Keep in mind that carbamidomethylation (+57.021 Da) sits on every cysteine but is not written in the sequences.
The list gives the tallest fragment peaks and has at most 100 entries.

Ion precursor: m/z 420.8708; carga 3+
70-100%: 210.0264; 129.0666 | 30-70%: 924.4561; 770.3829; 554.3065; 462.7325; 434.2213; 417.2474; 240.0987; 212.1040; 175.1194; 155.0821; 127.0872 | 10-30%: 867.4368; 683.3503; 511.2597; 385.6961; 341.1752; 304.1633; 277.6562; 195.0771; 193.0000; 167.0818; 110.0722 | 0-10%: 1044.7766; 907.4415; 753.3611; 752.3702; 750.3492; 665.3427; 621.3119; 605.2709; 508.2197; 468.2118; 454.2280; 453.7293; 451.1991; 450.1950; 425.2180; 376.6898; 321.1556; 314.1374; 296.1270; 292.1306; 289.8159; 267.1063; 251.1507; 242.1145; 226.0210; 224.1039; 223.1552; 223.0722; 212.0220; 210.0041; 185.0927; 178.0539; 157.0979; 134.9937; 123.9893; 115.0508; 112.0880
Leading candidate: [Gln->pyro-Glu]-QQPGPSEHIER, confident, 99%
Molecular formula: C53H81N17O19
Monoisotopic mass: 1259.5895 Da
Error: +0.9 ppm
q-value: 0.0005
Peak labels: 110.0722 [imm(H)], 112.0880 [imm(R-NH3)], 127.0872 [int. PG-CO], 155.0821 [int. PG], 157.0979 [int. PS-CO], 167.0818 [int. PS-H2O], 175.1194 [y1], 185.0927 [int. PS], 212.1040 [a2], 223.0722 [b2-NH3], 223.1552 [int. HI-CO], 224.1039 [int. GPS-H2O], 240.0987 [b2], 242.1145 [int. GPS], 251.1507 [int. HI], 277.6562 [y4++], 296.1270 [int. PSE-H2O], 304.1633 [y2], 314.1374 [int. PSE], 341.1752 [y9+++], 376.6898 [y6-H2O++], 385.6961 [y6++], 417.2474 [y3], 425.2180 [y7-H2O++], 434.2213 [y7++], 451.1991 [int. PSEH], 453.7293 [y8-H2O++], 454.2280 [y8-H2O++ 13C], 462.7325 [y8++], 468.2118 [int. PGPSE], 511.2597 [y9++], 554.3065 [y4], 605.2709 [int. PGPSEH], 665.3427 [y5-H2O], 683.3503 [y5], 752.3702 [y6-H2O], 753.3611 [y6-NH3], 770.3829 [y6], 867.4368 [y7], 924.4561 [y8]

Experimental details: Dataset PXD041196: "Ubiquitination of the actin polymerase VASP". organism=Homo sapiens. Myc-VASP immunoprecipitated from HEK293 cells, SDS-PAGE band excised, reduced, alkylated, in-gel digested with ArgC or trypsin, C18 desalted; Easy nLC 1200 with PepMap C18, 45 min gradient, Q Exactive HF DDA top15 HCD. Experimental condition: strain: HEK293; material: immunoprecipitated Myc-VASP gel band; genotype: overexpression of Myc-tagged human VASP; treatment: MG-132; dose: 10 µM; time: 1 h; extract: Myc immunoprecipitation. The digestion used trypsin. Setup: Q Exactive HF, HCD.